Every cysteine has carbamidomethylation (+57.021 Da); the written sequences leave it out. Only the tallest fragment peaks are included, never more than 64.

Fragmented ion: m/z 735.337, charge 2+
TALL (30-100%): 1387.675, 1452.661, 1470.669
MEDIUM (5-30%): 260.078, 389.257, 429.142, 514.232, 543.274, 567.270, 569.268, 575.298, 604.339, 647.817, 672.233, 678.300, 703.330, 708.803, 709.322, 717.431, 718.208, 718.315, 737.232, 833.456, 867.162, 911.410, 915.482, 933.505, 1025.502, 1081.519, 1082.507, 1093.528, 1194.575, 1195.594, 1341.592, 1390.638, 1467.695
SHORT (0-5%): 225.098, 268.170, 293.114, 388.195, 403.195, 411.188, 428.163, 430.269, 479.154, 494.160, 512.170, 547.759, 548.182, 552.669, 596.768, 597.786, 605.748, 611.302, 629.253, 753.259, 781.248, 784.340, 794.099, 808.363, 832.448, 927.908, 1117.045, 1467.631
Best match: QM[+15.9949]TCTDINTLTR (prob. 99%)
Theoretical neutral mass: 1468.6650 Da
Explained intensity: 19%
Bonds covered: 8 of 11
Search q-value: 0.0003
Neutral mass: 1468.659 Da
Order not fixed by the main ion series: N8-T9, L10-R12
Peak annotations: 389.257 (y3 +LTR), 604.339 (y5 +NT), 717.431 (y6 +I), 832.448 (y7 +D), 933.505 (y8 +T), 1093.528 (y9 +C), 1194.575 (y10 +T), 597.786 (y10++), 1341.592 (y11 +M[+15.9949]), 753.259 (b6), 915.482 (y8-H2O)

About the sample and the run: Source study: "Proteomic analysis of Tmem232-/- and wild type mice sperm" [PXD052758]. Source species: Mus musculus. Experimental condition: material: sperm from caudal epididymis; time: 8 weeks old; multiplexed genotypes: Tmem232 knockout and wild type. Digested with trypsin. Recorded on timsTOF Pro. Fragments with a clear isotope pattern were recalculated as singly charged ions.